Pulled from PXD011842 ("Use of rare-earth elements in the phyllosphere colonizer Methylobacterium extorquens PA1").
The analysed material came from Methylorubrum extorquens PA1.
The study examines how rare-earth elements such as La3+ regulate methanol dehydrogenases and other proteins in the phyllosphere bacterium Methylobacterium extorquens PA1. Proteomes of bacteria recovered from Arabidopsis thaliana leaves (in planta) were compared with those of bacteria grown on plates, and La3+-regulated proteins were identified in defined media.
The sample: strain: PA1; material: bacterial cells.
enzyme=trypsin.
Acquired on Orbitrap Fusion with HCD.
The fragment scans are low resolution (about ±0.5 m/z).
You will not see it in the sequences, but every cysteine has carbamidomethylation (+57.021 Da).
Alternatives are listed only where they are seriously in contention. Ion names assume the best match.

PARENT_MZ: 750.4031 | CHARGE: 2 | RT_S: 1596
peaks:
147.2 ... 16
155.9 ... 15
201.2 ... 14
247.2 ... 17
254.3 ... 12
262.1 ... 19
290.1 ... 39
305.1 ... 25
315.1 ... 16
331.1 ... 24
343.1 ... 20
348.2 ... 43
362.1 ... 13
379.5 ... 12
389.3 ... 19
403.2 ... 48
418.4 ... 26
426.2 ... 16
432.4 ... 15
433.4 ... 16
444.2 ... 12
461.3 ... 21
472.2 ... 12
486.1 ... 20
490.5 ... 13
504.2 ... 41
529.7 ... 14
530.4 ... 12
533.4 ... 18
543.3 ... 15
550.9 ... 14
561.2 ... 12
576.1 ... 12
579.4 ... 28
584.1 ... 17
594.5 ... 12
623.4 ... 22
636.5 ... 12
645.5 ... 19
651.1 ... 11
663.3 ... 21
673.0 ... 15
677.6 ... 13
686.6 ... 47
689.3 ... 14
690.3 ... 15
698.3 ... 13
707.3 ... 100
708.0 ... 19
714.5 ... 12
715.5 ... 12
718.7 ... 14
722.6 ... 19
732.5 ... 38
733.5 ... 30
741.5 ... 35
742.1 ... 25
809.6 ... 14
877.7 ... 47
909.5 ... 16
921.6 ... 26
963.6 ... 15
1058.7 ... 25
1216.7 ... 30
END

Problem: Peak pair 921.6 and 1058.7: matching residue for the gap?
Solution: Between the peaks lies a gap of 137.1, matching histidine (H), for which the residue mass is 137.1.

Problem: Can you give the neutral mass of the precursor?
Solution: 1498.792 Da, which is the difference m/z − 1.00728 multiplied by 2.

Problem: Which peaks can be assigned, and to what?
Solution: y1 = 147.2; a4 = 315.1; b4 = 343.1; b6-H2O = 561.2; b6 = 579.4; y5 = 623.4; b7 = 636.5; parent-H2O++ = 741.5; b9 = 877.7; y8 = 921.6; y9 = 1058.7; b12 = 1216.7

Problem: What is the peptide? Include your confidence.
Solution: {"VGGEVHGLQPELHK": "firm"}

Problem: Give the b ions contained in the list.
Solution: b4, b6, b7, b9 and b12.

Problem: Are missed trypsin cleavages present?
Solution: No site was missed.

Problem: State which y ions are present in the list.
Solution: y1, y5, y8 and y9.